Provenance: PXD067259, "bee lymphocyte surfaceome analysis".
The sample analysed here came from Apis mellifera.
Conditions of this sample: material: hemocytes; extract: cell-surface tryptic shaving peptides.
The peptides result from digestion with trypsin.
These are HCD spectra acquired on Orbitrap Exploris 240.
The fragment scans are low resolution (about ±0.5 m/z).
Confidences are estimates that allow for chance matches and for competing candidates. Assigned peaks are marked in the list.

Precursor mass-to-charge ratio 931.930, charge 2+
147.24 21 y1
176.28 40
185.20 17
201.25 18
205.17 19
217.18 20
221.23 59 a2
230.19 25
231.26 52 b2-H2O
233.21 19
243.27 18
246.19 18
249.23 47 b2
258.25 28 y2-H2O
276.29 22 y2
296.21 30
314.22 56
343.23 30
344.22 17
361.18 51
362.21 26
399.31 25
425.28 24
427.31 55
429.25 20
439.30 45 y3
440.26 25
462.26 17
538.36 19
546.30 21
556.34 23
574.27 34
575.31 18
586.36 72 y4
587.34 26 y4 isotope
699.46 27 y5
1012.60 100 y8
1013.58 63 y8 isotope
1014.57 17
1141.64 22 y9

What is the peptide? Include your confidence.
FTMNDLEPSEIFYEK, firm, 99%